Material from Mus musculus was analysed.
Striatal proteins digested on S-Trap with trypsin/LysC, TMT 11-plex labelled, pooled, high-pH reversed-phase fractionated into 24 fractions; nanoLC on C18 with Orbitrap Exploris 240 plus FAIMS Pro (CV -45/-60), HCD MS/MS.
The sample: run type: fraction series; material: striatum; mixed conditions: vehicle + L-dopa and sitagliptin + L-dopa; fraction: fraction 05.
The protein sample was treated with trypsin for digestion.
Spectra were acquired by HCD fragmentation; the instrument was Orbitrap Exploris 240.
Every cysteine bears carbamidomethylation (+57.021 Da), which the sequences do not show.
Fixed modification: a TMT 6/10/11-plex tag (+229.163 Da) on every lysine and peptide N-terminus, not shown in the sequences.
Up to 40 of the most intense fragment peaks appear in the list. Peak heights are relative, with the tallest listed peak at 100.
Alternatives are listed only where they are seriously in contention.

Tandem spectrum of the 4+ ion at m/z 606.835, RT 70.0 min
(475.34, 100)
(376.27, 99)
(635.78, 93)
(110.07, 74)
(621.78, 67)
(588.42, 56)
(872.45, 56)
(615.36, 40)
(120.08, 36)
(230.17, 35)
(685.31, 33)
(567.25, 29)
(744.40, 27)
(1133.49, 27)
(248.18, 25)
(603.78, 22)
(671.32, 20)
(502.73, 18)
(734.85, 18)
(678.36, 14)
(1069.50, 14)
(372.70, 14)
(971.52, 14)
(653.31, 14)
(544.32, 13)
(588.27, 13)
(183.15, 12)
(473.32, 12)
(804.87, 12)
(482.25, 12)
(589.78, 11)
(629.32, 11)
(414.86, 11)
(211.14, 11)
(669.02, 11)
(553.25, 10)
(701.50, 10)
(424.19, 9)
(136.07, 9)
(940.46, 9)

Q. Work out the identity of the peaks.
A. 376.27 y1, 475.34 y2, 588.42 y3, 701.50 y4, 482.25 b2, 629.32 b3, 502.73 b6(2+), 1133.49 b7, 567.25 b7(2+), 635.78 b8(2+), 424.19 b8(3+), 685.31 b9(2+), 734.85 b10(2+), 940.46 b6-CH4SO, 1069.50 b7-CH4SO, 804.87 b12-H2O(2+), 183.15 internal PL-CO, 211.14 internal PL, 110.07 imm. H, 120.08 imm. F, 230.17 cleaved tag

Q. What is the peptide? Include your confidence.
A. DHFLM[+15.9949]DEHVVGTPLLVK
ID confidence: 90%

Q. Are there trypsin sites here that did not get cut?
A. Missed cleavages: none.

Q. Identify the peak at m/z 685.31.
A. Identity of m/z 685.31: b9(2+) - the first 9 residues (DHFLMDEHV), charge 2+.